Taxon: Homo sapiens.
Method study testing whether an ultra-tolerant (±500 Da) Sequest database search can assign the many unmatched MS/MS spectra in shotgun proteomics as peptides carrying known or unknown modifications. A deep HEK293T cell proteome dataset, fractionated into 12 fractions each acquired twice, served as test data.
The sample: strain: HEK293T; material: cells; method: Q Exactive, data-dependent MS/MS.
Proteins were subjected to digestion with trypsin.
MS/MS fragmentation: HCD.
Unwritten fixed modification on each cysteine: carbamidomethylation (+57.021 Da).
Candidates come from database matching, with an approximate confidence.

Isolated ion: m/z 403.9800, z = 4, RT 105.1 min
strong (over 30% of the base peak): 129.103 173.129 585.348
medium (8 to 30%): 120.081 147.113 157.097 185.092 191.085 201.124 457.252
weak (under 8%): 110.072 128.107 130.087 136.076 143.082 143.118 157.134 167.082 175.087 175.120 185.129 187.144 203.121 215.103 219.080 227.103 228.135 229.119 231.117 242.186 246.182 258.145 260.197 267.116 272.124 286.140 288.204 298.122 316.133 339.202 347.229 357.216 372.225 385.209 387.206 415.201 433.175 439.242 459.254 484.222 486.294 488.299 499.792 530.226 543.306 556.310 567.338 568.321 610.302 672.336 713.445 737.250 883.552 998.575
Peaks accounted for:
y1 +K	147.113
y4 +GQR	488.299
y5 +P	585.348
y6 +K	713.445
y8 +GL	883.552
y9 +D	998.575
y9++	499.792
y12+++ +SMV	439.242
b2 +SI	201.124
b4 +PS	385.209
y1-H2O	129.103
y1-NH3	130.087
y5-NH3	568.321
a2	173.129
a4	357.216
internal-PS-CO	157.097
internal-PS-H2O	167.082
internal-PS	185.092
internal-SM-CO	191.085
internal-MV-CO	203.121
internal-VD	215.103
internal-SM	219.080
internal-MV	231.117
internal-LK	242.186
internal-VDG	272.124
internal-DGL	286.140
internal-PSM-H2O	298.122
internal-PSM	316.133
internal-PSMV	415.201
internal-SMVD	433.175
internal-PSMVD	530.226
Peptide matches:
1. SIPSMVDGLKPGQRK 90%
Modifications: none
Molecular formula: C69H121N21O21S
Monoisotopic mass: 1611.8767 Da
Precursor error: +8.8 ppm
Organism: Homo sapiens
Observed mass: 1611.891 Da
Order not fixed by the main ion series: S1-I2, M5-V6, G8-L9, G12-R14